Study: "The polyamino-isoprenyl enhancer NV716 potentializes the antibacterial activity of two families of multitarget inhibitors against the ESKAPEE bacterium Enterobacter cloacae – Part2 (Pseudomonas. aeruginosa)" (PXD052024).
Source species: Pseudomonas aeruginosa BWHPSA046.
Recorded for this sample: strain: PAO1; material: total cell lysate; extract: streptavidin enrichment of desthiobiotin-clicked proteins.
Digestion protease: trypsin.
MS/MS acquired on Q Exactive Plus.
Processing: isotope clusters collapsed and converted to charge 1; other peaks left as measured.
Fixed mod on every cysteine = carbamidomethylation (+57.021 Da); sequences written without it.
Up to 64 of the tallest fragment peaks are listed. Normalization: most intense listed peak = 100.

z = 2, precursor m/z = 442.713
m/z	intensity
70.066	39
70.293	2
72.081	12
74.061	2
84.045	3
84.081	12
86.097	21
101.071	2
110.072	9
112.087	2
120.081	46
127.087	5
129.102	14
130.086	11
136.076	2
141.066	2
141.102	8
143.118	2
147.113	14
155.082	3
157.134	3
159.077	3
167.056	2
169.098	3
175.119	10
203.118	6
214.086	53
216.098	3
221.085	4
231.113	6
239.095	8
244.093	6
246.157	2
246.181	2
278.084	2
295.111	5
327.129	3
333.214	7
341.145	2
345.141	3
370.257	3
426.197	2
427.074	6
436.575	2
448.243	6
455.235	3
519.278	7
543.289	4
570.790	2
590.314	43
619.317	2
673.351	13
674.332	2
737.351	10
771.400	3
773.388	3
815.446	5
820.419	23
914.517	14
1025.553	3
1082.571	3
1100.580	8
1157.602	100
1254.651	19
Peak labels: y1 +K 147.11 | y2 +V 246.18 | y3 +S 333.21 | y4 +D 448.24 | y5 +A 519.28 | y6 +A 590.31 | y7 +M(+15.99) 737.35 | b2 +FM(+15.99) 295.11 | y1-H2O 129.10 | y1-NH3 130.09 | y7-CH4SO 673.35 | b2-CH4SO 231.11 | internal-AADS 345.14 | V immonium 72.08 | K-NH3 immonium 84.08 | F immonium 120.08
Assignment: FM(+15.99)AADSVK (very high)
PTMs: oxidation on M2
Molecular formula: C38H61N9O13S
Monoisotopic mass: 883.4110 Da
Bonds covered: 7 of 7
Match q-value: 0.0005
Precursor neutral mass: 883.411 Da